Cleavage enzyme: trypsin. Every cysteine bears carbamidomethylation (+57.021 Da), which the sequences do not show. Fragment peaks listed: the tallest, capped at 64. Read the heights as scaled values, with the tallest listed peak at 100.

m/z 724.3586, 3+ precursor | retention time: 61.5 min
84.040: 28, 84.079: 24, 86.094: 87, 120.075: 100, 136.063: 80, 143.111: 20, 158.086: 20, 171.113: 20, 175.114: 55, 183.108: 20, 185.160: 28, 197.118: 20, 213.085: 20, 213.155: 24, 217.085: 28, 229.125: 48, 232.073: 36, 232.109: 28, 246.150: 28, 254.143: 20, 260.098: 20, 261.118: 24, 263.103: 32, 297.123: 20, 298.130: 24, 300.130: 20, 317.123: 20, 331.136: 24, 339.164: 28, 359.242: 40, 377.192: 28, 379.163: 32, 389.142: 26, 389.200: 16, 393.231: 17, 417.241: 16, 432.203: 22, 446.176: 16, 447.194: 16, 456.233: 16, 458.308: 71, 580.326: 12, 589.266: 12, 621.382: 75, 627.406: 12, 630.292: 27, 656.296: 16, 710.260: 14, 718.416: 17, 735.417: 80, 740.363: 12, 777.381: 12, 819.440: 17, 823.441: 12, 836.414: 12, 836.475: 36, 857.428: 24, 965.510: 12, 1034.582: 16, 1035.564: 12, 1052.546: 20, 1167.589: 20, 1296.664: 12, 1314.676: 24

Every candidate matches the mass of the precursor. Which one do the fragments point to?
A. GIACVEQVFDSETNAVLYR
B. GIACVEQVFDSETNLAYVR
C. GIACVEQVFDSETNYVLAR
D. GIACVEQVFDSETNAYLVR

GIACVEQVFDSETNYVLAR, candidate C. Count the b and y ions that match: 11 for A, 11 for B, 14 for C and 11 for D.

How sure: 99%
Matched peaks: y1 at 175.114, y2 at 246.150, y3 at 359.242, y4 at 458.308, y5 at 621.382, y6 at 735.417, y7 at 836.475, y8 at 965.510, y9 at 1052.546, y10 at 1167.589, y11 at 1314.676, b2 at 171.113, b6 at 630.292, b8 at 857.428, y1-NH3 at 158.086, y2-NH3 at 229.125, y6-NH3 at 718.416, y7-NH3 at 819.440, y11-H2O at 1296.664, b7-H2O at 740.363, internal SE at 217.085, internal AC at 232.073, internal FD at 263.103, internal TNY at 379.163, immonium L/I at 86.094